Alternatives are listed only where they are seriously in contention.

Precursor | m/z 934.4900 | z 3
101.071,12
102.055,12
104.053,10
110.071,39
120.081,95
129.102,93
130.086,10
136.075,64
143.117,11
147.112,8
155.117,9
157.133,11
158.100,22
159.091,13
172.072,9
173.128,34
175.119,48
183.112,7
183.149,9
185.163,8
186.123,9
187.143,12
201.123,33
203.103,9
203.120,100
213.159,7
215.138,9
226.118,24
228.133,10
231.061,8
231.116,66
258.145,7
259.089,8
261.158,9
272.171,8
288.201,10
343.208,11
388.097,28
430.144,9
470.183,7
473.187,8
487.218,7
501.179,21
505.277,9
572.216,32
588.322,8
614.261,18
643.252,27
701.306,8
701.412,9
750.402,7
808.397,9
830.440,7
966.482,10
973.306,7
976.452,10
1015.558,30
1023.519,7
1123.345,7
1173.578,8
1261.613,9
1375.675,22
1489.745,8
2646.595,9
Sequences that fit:
1) MVVTGDNVGNVILLNMDGKELWNLR selected as M+1	0.90
PTMs: none | Elemental formula: C122H202N34O37S2 | Calculated monoisotopic mass: 2799.4412 Da | Intensity explained: 29% | Bond coverage: 9 of 24 | Protein match: DNA damage-binding protein 2 (DDB2, Q92466) | Protein positions: 215-239 | Organism: Homo sapiens
Fragment matches: a2 203.120, b2 231.116, y1 175.119, y8 1015.558, y11 1375.675, imm W 159.091, imm E 102.055, imm M 104.053, y2 288.201, y10 1261.613, y5 701.412, y4 588.322, y6 830.440, VTG internal 258.145

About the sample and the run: Sample organism: Homo sapiens. Experimental condition: material: primary fibroblasts; treatment: untreated control; extract: nuclear protein fraction; method: LC-MS/MS Q Exactive, data-dependent, label-free. Proteins were cut into peptides with trypsin. Fragmentation | HCD.